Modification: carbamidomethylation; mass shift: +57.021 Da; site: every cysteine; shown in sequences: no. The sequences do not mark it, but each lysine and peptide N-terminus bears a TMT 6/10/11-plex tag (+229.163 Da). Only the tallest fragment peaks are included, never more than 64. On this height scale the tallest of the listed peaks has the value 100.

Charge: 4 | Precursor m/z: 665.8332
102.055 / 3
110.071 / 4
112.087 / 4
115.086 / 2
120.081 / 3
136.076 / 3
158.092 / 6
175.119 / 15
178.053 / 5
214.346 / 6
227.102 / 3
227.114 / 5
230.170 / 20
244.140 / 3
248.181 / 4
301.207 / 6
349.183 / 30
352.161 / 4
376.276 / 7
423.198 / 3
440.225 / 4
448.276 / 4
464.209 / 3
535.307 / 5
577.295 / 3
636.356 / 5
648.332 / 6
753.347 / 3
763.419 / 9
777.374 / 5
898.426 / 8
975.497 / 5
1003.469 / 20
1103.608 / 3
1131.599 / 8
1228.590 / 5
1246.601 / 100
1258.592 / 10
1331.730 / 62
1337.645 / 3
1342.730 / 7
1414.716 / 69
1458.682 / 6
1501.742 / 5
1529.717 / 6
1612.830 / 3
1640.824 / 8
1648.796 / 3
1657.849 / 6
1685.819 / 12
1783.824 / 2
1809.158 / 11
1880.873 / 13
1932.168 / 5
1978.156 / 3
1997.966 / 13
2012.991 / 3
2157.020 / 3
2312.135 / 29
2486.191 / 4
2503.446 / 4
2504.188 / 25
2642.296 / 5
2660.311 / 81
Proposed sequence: AFSEVPDRAPDSRPEEALDSSR
P(correct): 99%
Close rivals: nothing close
Modified residues: only the fixed ones
Formula: C109[13C]4H179N32[15N]O41
Error: -0.1 ppm
Matched intensity: 70%
Bonds covered: 16 of 21
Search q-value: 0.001
Protein: Transmembrane protein 119 (TMEM119, Q4V9L6)
Order not fixed by the main ion series: E4-V5, P6-D7, P10-D11, P14-E15
Peak identities:
mz,ion
102.055,immonium E
112.087,immonium R-NH3
120.081,immonium F
158.092,y1-NH3
175.119,y1
227.102,int(PE)
230.170,cleaved tag
244.140,y2-H2O
301.207,b1
349.183,y3
440.225,int(PDRA)
448.276,b2
464.209,y4
535.307,b3
577.295,y5
648.332,y6
763.419,b5
777.374,y7
975.497,b7
1003.469,y9
1103.608,a8
1131.599,b8
1228.590,y11-H2O
1246.601,y11
1414.716,b11
1458.682,y13
1501.742,b12
1529.717,y14
1640.824,b13-NH3
1657.849,b13
1685.819,y15
1783.824,y16-NH3
1880.873,y17-NH3
2012.991,b16
2312.135,b19
2486.191,b21
2660.311,precursor

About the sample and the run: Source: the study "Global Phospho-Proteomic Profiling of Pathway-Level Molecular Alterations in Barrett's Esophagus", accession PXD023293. Biological source: Homo sapiens. Recorded for this sample: material: esophageal biopsy; multiplexed: Barrett's esophagus, paired adjacent normal and non-Barrett's control biopsies. The protease used was trypsin. The instrument was Q Exactive HF-X. Note that fragments of known charge are reported as if singly charged.